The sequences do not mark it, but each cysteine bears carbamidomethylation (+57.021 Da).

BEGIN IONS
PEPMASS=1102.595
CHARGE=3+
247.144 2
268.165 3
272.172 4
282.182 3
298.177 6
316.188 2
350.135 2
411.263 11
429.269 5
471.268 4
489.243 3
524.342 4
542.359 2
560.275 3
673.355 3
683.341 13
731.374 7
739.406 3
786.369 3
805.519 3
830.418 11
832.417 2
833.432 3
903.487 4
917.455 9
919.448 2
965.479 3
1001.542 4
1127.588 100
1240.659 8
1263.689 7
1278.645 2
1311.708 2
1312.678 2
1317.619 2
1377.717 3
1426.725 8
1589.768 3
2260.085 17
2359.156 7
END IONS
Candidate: TITILPALIQSEPEPIYN(+0.98)AIPLSFPDAQPR 80%; or other 20%
Neutral mass: 3304.763 Da
Peak annotations: y10 = 1127.588, y6 = 683.341, b4-H2O = 411.263, y7 = 830.418, y8 = 917.455, y13 = 1426.725, y11 = 1240.659, b3-H2O = 298.177, b4 = 429.269, b5-H2O = 524.342, y4 = 471.268, y2 = 272.172, y14 = 1589.768, int LPA = 282.182, int PIYN(+0.98)A = 560.275, b8-H2O = 805.519, int PIYN(+0.98)AI = 673.355, b3 = 316.188, y12 = 1311.708, int YN(+0.98)A = 350.135, b5 = 542.359

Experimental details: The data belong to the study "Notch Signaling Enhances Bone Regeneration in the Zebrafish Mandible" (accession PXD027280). Sample organism: Danio rerio. The sample: material: regenerating mandible tissue. Digest: trypsin. Instrument of acquisition: Q Exactive HF. Note that fragments of known charge are reported as if singly charged.